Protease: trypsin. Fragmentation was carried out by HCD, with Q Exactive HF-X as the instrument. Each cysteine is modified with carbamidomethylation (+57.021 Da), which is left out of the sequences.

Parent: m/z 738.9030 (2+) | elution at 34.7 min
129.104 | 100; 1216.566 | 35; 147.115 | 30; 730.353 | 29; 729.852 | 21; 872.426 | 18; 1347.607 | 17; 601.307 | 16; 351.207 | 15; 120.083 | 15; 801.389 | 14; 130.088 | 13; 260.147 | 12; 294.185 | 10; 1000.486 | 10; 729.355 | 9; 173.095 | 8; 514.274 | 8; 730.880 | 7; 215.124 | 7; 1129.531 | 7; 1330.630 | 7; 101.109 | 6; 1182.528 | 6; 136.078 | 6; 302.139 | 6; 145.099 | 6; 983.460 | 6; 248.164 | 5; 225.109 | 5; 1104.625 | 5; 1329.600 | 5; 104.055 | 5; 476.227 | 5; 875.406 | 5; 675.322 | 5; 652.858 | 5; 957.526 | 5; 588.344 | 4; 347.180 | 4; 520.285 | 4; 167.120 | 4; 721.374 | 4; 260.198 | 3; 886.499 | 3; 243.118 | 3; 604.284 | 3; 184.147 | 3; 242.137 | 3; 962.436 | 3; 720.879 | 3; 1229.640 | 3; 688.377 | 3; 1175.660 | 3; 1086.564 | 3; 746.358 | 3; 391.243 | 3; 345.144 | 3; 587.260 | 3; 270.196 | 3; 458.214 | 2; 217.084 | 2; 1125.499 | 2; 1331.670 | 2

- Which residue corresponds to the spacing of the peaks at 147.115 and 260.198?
  Gap: 113.083 | Match: leucine or isoleucine (L/I) | Residue mass: 113.084

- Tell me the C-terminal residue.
  Lysine (K).

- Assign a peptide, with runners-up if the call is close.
  TAEASQQKLEMIK
Reliability: confident
Other possibilities: none

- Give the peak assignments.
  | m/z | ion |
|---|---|
| 101.109 | imm K |
| 104.055 | imm M |
| 129.104 | y_1-18 |
| 130.088 | y_1-17 |
| 145.099 | a_2 |
| 147.115 | y_1 |
| 173.095 | b_2 |
| 260.198 | y_2 |
| 302.139 | b_3 |
| 391.243 | y_3 |
| 520.285 | y_4 |
| 652.858 | y_11^2 |
| 688.377 | y_12^2 |
| 1086.564 | b_10 |
| 1104.625 | y_9 |
| 1175.660 | y_10 |

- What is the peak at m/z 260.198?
  For m/z 260.198, the assignment is y_2: the last 2 residues (IK), charge 1+.